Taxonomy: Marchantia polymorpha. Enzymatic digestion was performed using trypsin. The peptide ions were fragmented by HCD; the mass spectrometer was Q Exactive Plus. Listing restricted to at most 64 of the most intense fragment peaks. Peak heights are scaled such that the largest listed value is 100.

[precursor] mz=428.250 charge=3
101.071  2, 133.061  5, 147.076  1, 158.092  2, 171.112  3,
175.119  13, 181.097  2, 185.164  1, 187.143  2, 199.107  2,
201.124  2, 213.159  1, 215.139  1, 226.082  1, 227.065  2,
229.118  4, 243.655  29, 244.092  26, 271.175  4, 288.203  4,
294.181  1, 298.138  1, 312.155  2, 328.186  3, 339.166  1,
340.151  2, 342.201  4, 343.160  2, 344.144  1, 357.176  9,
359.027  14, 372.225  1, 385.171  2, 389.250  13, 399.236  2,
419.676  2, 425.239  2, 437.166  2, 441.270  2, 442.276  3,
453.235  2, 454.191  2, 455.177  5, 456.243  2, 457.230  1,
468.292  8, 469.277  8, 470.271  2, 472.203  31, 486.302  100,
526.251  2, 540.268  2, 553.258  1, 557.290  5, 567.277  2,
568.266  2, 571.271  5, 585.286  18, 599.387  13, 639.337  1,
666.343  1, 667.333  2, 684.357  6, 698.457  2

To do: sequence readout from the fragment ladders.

The 3+ precursor ion, m/z 428.250, has neutral mass 1281.728 Da.

Reading from the C-terminal end, the y series starts at water plus a proton (19.018):
y1 175.119: +156.101 = R
y2 288.203: +113.084 = L/I
y3 389.250: +101.047 = T
y4 486.302: +97.052 = P
y5 599.387: +113.085 = L/I
y6 698.457: +99.070 = V
From the final y ion to the full peptide (MH+): 584.28 = an unassigned stretch

Reading from the N-terminal end, the b series starts at a proton (1.007):
b2 244.092: +243.085 = possibly D + Q, or E + N, or G + W
b3 357.176: +113.084 = L/I
b4 472.203: +115.027 = D
b5 585.286: +113.083 = L/I
b6 684.357: +99.071 = V

Sequence with mass gaps: <gap 243.085>LDLVLPTLR. Read L as L or I.

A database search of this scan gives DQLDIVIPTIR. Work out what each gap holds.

243.085 Da is DQ, whose residues add up to 243.086.
The peptide's calculated mass is 1281.729 Da.

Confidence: very high
Matched peaks: {"101.07": "immonium Q", "158.09": "y1-17", "171.11": "internal PT-28", "175.12": "y1", "181.10": "internal PT-18", "185.16": "internal IV-28", "187.14": "internal TI-28", "199.11": "internal PT", "201.12": "internal LD-28", "213.16": "internal IV", "215.14": "internal TI", "226.08": "b2-18", "227.07": "b2-17", "229.12": "internal LD", "243.66": "y4^2", "244.09": "b2", "271.18": "y2-17", "288.20": "y2", "328.19": "internal DIV", "339.17": "b3-18", "340.15": "b3-17", "342.20": "internal LDI", "357.18": "b3", "372.23": "y3-17", "389.25": "y3", "441.27": "internal LDIV", "454.19": "b4-18", "455.18": "b4-17", "468.29": "y4-18", "469.28": "y4-17", "472.20": "b4", "486.30": "y4", "557.29": "a5", "567.28": "b5-18", "568.27": "b5-17", "585.29": "b5", "599.39": "y5", "666.34": "b6-18", "667.33": "b6-17", "684.36": "b6", "698.46": "y6"}